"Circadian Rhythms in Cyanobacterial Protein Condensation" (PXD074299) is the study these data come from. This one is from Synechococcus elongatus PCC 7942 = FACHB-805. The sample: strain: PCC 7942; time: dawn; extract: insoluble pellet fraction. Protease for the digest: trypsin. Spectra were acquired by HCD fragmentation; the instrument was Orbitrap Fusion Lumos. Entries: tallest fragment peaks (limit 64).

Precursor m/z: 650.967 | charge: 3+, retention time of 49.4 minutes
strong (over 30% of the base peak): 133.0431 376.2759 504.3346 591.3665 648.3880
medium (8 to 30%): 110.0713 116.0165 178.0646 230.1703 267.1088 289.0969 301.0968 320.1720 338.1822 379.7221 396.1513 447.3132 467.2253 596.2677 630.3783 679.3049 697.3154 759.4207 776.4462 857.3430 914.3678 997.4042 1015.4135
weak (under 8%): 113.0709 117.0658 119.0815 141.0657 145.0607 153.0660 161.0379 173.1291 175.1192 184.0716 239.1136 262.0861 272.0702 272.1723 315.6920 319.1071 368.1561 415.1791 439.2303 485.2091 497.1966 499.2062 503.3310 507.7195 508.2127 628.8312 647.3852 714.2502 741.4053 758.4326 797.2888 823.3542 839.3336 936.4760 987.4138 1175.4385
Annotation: 376.2759: y1+, 447.3132: y2+, 504.3346: y3+, 591.3665: y4+, 648.3880: y5+, 776.4462: y6+, 936.4760: y7+, 338.1822: b3+, 467.2253: b4+, 596.2677: b5+, 697.3154: b6+, 857.3430: b7+, 914.3678: b8+, 1015.4135: b9+, 508.2127: b9++, 1175.4385: b10+, 630.3783: y5-H2O+, 315.6920: y5-H2O++, 758.4326: y6-H2O+, 759.4207: y6-NH3+, 379.7221: y6-H2O++, 320.1720: b3-H2O+, 679.3049: b6-H2O+, 839.3336: b7-H2O+, 997.4042: b9-H2O+, 499.2062: b9-H2O++, 173.1291: a2+, 439.2303: a4+, 987.4138: a9+, 117.0658: internal GS-CO, 145.0607: internal GS, 239.1136: internal TH, 262.0861: internal TC[+57.0215], 267.1088: internal HE, 289.0969: internal C[+57.0215]Q, 301.0968: internal TC[+57.0215]G-H2O, 319.1071: internal TC[+57.0215]G, 368.1561: internal THE, 396.1513: internal HEE, 497.1966: internal THEE, 110.0713: H immonium, 133.0431: C(cam) immonium, 230.1703: tag ion
Call: VTHEETC[+57.0215]GTC[+57.0215]QGSGAK[+229.1629]
Estimated probability: 99%
PTMs: carbamidomethylation on C7, carbamidomethylation on C10 and a TMT 6/10/11-plex tag on K16
Calculated monoisotopic mass: 1949.8774 Da
Matched intensity: 87%
Cleavages seen: 13 of 15
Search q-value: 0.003
Organism: Synechococcus sp.